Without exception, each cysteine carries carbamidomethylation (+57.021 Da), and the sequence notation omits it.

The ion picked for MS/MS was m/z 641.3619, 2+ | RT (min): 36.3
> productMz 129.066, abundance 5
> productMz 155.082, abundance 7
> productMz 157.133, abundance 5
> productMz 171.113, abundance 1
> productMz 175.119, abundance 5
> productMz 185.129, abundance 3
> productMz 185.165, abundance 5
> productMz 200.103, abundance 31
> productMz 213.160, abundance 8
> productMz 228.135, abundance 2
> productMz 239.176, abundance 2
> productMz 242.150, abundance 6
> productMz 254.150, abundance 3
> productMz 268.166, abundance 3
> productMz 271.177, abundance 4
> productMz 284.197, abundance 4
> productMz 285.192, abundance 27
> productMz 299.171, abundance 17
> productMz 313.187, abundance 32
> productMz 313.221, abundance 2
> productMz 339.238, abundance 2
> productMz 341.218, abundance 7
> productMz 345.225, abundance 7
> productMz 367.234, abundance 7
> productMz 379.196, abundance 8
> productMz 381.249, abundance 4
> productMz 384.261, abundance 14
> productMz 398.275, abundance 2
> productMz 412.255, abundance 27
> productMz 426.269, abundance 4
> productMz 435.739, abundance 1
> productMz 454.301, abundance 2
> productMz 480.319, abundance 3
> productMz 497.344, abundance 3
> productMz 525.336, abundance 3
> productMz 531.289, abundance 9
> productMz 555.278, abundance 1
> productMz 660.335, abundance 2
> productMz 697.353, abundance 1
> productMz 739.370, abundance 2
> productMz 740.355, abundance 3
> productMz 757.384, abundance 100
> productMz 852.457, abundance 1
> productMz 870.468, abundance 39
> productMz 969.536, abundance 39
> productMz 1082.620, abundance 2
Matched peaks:
175.119,y1
345.225,y3
531.289,y5
660.335,y6
757.384,y7
379.196,y7++
870.468,y8
435.739,y8++
969.536,y9
1082.620,y10
129.066,b2
200.103,b3
313.187,b4
412.255,b5
525.336,b6
271.177,y2-NH3
739.370,y7-H2O
740.355,y7-NH3
852.457,y8-H2O
285.192,a4
384.261,a5
497.344,a6
157.133,int. AI-CO
171.113,int. GL
185.129,int. AI
185.165,int. IV-CO
213.160,int. IV
242.150,int. GAI
284.197,int. AIV
341.218,int. GAIV
First choice: AGAIVIPEGEGLR
Estimated probability: 0.99
Mods: none
Chemical formula: C56H96N16O18
Theoretical neutral mass: 1280.7089 Da
Precursor error: +0.3 ppm
Matched intensity: 87%
Backbone bonds with an ion: 9 of 12
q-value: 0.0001
Protein match: Outer membrane protein beta-barrel domain-containing protein (MXAN_5686, Q1D0J9)
Location: 128-140
Taxon: Myxococcus xanthus
Observed mass: 1280.709 Da
Stretches of unproven order: A1-G2, G9-E10, G11-L12

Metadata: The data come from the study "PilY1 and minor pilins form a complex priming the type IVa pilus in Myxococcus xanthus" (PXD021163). In terms of species, the sample is from Myxococcus xanthus DK 1622. Experimental condition: strain: DK1622 derivative. Digestion was done with trypsin. Measured on Q Exactive.